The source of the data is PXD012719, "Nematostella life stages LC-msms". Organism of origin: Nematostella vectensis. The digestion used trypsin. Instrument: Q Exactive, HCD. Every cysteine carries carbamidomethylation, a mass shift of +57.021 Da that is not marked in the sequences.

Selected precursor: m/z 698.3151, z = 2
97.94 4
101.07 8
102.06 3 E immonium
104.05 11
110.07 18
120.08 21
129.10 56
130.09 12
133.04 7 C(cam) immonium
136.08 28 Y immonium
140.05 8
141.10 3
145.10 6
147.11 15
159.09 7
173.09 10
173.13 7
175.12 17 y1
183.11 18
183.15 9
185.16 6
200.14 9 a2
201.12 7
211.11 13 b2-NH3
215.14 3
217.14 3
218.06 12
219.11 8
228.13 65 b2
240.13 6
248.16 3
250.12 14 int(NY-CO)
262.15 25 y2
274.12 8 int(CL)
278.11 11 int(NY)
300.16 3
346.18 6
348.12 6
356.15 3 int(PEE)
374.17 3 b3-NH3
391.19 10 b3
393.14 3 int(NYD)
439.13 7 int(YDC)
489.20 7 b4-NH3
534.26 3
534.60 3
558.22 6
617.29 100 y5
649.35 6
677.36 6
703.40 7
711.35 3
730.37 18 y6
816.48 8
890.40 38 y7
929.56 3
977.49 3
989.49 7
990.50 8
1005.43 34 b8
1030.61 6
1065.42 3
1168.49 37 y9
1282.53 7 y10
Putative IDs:
- INYDCLPEESR	confident
Mass error: +1.4 ppm
Intensity explained: 57%
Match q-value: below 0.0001
From protein: SUEL-type lectin domain-containing protein (NEMVEDRAFT_v1g232013, A7RMJ5)
Order not fixed by the main ion series: P7-E8
Further peaks fit a co-eluting peptide: GCFTIIKGEIEK (2+), giving y1 147.11, b2 218.06, y6 703.40, y7 816.48, y8 929.56, y9 1030.61